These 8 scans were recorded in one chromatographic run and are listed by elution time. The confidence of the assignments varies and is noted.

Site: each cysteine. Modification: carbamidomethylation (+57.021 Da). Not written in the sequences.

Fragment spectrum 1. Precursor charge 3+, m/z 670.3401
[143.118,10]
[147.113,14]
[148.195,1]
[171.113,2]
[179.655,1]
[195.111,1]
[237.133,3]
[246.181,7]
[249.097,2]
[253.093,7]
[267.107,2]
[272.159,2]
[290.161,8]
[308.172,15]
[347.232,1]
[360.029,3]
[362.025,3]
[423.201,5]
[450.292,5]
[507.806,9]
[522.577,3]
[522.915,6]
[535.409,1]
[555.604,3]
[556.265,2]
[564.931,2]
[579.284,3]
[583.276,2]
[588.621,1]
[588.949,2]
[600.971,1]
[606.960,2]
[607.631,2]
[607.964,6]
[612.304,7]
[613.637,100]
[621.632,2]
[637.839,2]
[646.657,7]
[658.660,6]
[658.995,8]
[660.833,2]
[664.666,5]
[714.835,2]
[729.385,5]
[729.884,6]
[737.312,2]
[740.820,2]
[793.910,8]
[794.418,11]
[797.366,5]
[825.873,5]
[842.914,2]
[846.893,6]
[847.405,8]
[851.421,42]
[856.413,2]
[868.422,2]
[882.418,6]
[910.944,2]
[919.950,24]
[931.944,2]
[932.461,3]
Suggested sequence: AVHDENAEEDRKQQIVK
Probability: 0.99
Also possible: none
Elemental formula: C83H137N27O31; Monoisotopic mass: 2007.9974 Da; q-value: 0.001
Peaks accounted for:
| m/z | ion |
|---|---|
| 143.118 | a2 |
| 147.113 | y1 |
| 171.113 | b2 |
| 237.133 | internal VH |
| 246.181 | y2 |
| 253.093 | internal HD |
| 290.161 | b3-18 |
| 308.172 | b3 |
| 423.201 | b4 |
| 450.292 | y7(2+) |
| 507.806 | y8(2+) |
| 613.637 | y15(3+) |
| 646.657 | y16(3+) |
| 664.666 | prec-17(3+) |
| 729.385 | y12(2+) |
| 729.884 | y12(2+) iso1 |
| 737.312 | b7 |
| 793.910 | y13(2+) |
| 794.418 | y13(2+) iso1 |
| 825.873 | b14(2+) |
| 842.914 | y14-17(2+) |
| 851.421 | y14(2+) |
| 882.418 | b15(2+) |
| 910.944 | y15-18(2+) |
| 919.950 | y15(2+) |
| 931.944 | b16(2+) |

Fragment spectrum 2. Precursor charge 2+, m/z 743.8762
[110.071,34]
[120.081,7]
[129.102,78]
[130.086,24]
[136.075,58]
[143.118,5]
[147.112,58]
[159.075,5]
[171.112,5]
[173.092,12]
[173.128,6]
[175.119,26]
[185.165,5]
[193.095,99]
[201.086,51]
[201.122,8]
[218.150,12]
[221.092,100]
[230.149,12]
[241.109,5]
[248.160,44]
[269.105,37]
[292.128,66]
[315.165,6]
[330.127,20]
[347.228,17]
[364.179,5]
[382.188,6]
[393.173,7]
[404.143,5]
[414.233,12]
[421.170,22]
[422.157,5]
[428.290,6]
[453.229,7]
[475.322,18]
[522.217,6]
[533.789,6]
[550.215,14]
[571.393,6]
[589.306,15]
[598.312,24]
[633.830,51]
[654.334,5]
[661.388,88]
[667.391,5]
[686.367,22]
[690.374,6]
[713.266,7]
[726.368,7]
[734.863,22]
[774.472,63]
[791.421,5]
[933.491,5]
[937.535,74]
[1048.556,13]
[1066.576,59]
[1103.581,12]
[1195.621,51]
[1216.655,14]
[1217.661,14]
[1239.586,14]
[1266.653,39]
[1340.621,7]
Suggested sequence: GYAEEYLGEKVTK
Probability: 0.99
Also possible: none
Elemental formula: C67H103N15O23; Monoisotopic mass: 1485.7351 Da; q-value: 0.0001
Peaks accounted for:
| m/z | ion |
|---|---|
| 129.102 | y1-18 |
| 130.086 | y1-17 |
| 136.075 | immonium Y |
| 143.118 | internal LG-28 |
| 147.112 | y1 |
| 171.112 | internal LG |
| 173.092 | internal AE-28 |
| 173.128 | internal VT-28 |
| 193.095 | a2 |
| 201.086 | internal AE |
| 201.122 | internal VT |
| 221.092 | b2 |
| 230.149 | y2-18 |
| 248.160 | y2 |
| 292.128 | b3 |
| 315.165 | internal GEK |
| 330.127 | internal AEE |
| 347.228 | y3 |
| 393.173 | a4 |
| 404.143 | internal EEY-18 |
| 414.233 | internal GEKV |
| 421.170 | b4 |
| 422.157 | internal EEY |
| 475.322 | y4 |
| 522.217 | a5 |
| 533.789 | y9(2+) |
| 550.215 | b5 |
| 589.306 | y10-18(2+) |
| 598.312 | y10(2+) |
| 633.830 | y11(2+) |
| 661.388 | y6 |
| 734.863 | prec-18(2+) |
| 774.472 | y7 |
| 937.535 | y8 |
| 1048.556 | y9-18 |
| 1066.576 | y9 |
| 1195.621 | y10 |
| 1239.586 | b11 |
| 1266.653 | y11 |
| 1340.621 | b12 |

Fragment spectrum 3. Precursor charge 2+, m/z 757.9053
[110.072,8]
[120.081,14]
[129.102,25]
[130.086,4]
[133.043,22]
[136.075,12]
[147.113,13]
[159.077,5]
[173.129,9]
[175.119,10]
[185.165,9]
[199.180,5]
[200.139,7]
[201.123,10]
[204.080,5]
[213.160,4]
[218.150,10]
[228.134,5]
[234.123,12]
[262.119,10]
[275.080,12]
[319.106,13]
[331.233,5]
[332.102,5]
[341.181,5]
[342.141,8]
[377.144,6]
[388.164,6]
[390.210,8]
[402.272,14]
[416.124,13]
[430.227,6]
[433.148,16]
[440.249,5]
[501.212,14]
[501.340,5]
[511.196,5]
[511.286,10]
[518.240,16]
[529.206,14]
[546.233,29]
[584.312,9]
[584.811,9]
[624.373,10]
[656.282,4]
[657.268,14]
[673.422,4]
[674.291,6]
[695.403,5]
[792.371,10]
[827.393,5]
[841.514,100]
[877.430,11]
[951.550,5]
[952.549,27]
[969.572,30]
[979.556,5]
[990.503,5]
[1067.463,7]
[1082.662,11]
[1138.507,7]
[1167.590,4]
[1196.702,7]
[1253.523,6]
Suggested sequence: TGCNIQPATAVALAK
Probability: 0.99
Also possible: none
Elemental formula: C64H111N19O21S; Monoisotopic mass: 1513.7923 Da; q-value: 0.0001
Peaks accounted for:
| m/z | ion |
|---|---|
| 129.102 | y1-18 |
| 130.086 | y1-17 |
| 133.043 | immonium C(cam) |
| 147.113 | y1 |
| 159.077 | b2 |
| 200.139 | y2-18 |
| 201.123 | y2-17 |
| 218.150 | y2 |
| 228.134 | internal NI |
| 275.080 | internal CN |
| 319.106 | b3 |
| 331.233 | y3 |
| 332.102 | internal GCN |
| 341.181 | internal PATA |
| 388.164 | internal CNI |
| 402.272 | y4 |
| 416.124 | b4-17 |
| 433.148 | b4 |
| 440.249 | internal PATAV |
| 501.340 | y5 |
| 511.286 | internal PATAVA |
| 518.240 | a5 |
| 529.206 | b5-17 |
| 546.233 | b5 |
| 656.282 | b6-18 |
| 657.268 | b6-17 |
| 673.422 | y7 |
| 674.291 | b6 |
| 841.514 | y9 |
| 951.550 | y10-18 |
| 952.549 | y10-17 |
| 969.572 | y10 |
| 1082.662 | y11 |
| 1196.702 | y12 |

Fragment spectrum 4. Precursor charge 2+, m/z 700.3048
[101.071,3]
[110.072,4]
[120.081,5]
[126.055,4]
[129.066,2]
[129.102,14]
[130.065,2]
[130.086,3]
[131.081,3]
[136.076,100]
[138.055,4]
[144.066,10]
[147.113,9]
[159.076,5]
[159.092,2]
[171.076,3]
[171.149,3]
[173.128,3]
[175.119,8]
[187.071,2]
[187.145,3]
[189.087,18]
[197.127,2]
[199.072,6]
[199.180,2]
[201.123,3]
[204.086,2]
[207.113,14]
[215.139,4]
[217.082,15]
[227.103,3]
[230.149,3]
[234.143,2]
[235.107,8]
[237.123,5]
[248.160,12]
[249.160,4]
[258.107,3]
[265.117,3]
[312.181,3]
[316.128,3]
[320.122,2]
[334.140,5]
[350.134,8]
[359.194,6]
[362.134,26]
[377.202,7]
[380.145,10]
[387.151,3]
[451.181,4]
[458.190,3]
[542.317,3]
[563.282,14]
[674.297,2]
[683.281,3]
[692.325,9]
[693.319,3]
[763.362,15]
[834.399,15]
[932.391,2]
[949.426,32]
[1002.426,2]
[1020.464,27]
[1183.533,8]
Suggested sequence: DTYADAAEWETK
Probability: 0.99
Also possible: none
Elemental formula: C61H86N14O24; Monoisotopic mass: 1398.5939 Da; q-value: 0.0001
Peaks accounted for:
| m/z | ion |
|---|---|
| 129.102 | y1-18 |
| 130.086 | y1-17 |
| 136.076 | immonium Y |
| 147.113 | y1 |
| 159.076 | internal AD-28 |
| 159.092 | immonium W |
| 187.071 | internal AD |
| 189.087 | a2 |
| 199.072 | b2-18 |
| 207.113 | internal YA-28 |
| 217.082 | b2 |
| 230.149 | y2-18 |
| 235.107 | internal YA |
| 237.123 | internal TY-28 |
| 248.160 | y2 |
| 258.107 | internal ADA |
| 265.117 | internal TY |
| 316.128 | internal EW |
| 350.134 | internal YAD |
| 359.194 | y3-18 |
| 362.134 | b3-18 |
| 377.202 | y3 |
| 380.145 | b3 |
| 387.151 | internal DAAE |
| 451.181 | b4 |
| 563.282 | y4 |
| 692.325 | y5 |
| 763.362 | y6 |
| 834.399 | y7 |
| 932.391 | y8-17 |
| 949.426 | y8 |
| 1020.464 | y9 |
| 1183.533 | y10 |

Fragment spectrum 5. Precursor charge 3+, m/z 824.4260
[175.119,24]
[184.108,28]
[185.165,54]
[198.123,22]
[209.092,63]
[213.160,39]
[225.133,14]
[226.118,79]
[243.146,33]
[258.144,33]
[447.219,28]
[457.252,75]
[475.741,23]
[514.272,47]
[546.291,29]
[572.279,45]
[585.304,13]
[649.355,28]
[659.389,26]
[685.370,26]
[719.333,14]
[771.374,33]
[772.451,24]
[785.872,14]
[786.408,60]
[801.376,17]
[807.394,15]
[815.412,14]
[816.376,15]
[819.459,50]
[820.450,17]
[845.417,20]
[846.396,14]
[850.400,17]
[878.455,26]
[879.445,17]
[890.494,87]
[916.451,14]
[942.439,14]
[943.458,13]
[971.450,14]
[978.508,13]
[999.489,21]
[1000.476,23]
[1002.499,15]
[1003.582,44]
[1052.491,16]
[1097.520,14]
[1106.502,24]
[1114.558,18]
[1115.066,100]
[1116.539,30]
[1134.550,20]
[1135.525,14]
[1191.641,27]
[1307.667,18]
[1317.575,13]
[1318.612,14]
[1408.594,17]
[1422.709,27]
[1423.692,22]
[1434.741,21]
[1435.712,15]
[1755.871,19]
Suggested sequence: NKPQFTPHVDTGDYVIIVNADK
Probability: 0.90
Also possible: none
Elemental formula: C111H171N29O35; Monoisotopic mass: 2470.2492 Da; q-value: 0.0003
Peaks accounted for:
| m/z | ion |
|---|---|
| 225.133 | b2-18 |
| 226.118 | b2-17 |
| 243.146 | b2 |
| 447.219 | y4 |
| 475.741 | b8(2+) |
| 546.291 | y5 |
| 719.333 | b13(2+) |
| 772.451 | y7 |
| 786.408 | y21(3+) |
| 850.400 | b15(2+) |
| 878.455 | y16(2+) |
| 1002.499 | y18(2+) |
| 1115.066 | y20(2+) |
| 1307.667 | y12 |
| 1422.709 | y13 |
| 1755.871 | y16 |

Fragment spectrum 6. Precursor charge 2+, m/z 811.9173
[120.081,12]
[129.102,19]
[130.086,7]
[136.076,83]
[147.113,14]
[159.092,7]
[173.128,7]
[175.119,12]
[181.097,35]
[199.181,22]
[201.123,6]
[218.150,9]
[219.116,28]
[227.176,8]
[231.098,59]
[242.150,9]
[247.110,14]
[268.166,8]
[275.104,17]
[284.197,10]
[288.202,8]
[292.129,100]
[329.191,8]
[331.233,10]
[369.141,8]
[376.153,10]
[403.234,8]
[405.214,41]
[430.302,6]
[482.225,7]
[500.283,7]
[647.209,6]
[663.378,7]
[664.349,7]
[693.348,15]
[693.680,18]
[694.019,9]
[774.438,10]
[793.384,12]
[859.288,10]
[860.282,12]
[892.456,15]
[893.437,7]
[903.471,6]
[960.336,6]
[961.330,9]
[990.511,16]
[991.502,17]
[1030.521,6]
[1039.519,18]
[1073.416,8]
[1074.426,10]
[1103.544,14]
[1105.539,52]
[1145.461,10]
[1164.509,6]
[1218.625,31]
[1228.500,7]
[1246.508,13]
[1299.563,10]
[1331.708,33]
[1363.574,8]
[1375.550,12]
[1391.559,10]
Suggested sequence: YQLIDSETENVLAK
Probability: 0.99
Also possible: none
Elemental formula: C71H115N17O26; Monoisotopic mass: 1621.8199 Da; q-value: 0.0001
Peaks accounted for:
| m/z | ion |
|---|---|
| 129.102 | y1-18 |
| 130.086 | y1-17 |
| 136.076 | immonium Y |
| 147.113 | y1 |
| 199.181 | internal LI-28 |
| 201.123 | y2-17 |
| 218.150 | y2 |
| 227.176 | internal LI |
| 231.098 | internal ET |
| 242.150 | internal QL |
| 275.104 | b2-17 |
| 284.197 | internal VLA |
| 292.129 | b2 |
| 331.233 | y3 |
| 405.214 | b3 |
| 430.302 | y4 |
| 500.283 | b4-18 |
| 774.438 | y7 |
| 903.471 | y8 |
| 990.511 | y9 |
| 1105.539 | y10 |
| 1218.625 | y11 |
| 1331.708 | y12 |

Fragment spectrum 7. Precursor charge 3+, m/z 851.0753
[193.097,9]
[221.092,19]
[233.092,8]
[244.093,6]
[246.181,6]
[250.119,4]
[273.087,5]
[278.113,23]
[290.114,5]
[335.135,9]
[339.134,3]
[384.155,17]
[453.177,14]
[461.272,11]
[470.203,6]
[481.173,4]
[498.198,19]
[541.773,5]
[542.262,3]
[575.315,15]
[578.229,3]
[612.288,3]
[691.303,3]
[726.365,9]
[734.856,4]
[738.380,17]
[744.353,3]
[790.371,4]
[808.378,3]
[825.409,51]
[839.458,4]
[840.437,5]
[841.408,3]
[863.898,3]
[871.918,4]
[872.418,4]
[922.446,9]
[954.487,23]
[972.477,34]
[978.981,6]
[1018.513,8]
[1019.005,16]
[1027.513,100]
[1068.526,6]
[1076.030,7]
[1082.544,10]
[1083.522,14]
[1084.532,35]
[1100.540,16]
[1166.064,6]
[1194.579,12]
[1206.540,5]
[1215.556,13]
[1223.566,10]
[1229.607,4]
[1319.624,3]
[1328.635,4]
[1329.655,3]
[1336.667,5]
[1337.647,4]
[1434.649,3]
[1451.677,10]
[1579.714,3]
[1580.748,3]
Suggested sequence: YYTSKINSHEDLENLTTYGFR
Probability: 0.75
Also possible: YYTSKINSHELDENLTTYGFR (0.15)
These differ by one swap of neighbours.
Peaks accounted for (first sequence):
| m/z | ion |
|---|---|
| 541.773 | y9-18(2+) |
| 542.262 | y4 |
| 612.288 | b10(2+) |
| 726.365 | y6-18 |
| 738.380 | b6-18 |
| 744.353 | y6 |
| 840.437 | y7-17 |
| 841.408 | y14(2+) |
| 954.487 | y8-17 |
| 1019.005 | y17(2+) |
| 1082.544 | y9-18 |
| 1083.522 | y9-17 |
| 1100.540 | y9 |
| 1194.579 | y20(2+) |
| 1206.540 | b10-17 |
| 1223.566 | b10 |
| 1328.635 | y11 |
| 1434.649 | b12-17 |
| 1451.677 | b12 |
| 1580.748 | b13 |

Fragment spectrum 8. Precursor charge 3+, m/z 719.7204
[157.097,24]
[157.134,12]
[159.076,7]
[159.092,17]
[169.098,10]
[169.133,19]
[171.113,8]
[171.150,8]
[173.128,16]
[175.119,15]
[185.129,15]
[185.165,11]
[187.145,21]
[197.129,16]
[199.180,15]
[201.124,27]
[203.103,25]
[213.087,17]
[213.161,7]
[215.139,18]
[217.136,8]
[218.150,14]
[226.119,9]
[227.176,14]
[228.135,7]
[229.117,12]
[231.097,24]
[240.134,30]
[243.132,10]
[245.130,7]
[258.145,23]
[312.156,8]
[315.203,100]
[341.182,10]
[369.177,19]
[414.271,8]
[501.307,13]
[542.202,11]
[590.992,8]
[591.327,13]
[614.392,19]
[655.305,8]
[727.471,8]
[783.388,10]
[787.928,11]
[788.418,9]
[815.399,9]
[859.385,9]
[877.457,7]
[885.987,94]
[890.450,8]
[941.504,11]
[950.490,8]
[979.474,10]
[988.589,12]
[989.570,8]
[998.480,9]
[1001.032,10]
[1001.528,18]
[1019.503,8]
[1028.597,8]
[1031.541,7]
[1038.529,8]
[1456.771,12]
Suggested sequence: GVTEPVDDDLKNFILSVPAK
Probability: 0.99
Also possible: none
Elemental formula: C97H157N23O32; Monoisotopic mass: 2156.1365 Da; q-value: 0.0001
Peaks accounted for:
| m/z | ion |
|---|---|
| 157.097 | b2 |
| 169.098 | internal PA |
| 169.133 | internal PV-28 |
| 197.129 | internal PV |
| 199.180 | internal IL-28 |
| 201.124 | y2-17 |
| 203.103 | internal TE-28 |
| 213.087 | internal TE-18 |
| 218.150 | y2 |
| 227.176 | internal IL |
| 229.117 | internal DL |
| 231.097 | internal TE |
| 240.134 | b3-18 |
| 258.145 | b3 |
| 312.156 | internal PVD |
| 315.203 | y3 |
| 369.177 | b4-18 |
| 414.271 | y4 |
| 501.307 | y5 |
| 614.392 | y6 |
| 727.471 | y7 |
| 787.928 | y14(2+) |
| 885.987 | y16(2+) |
| 941.504 | y17-18(2+) |
| 988.589 | y9 |
| 1001.032 | y18(2+) |
| 1001.528 | y18(2+) iso1 |

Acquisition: For digestion, trypsin was used.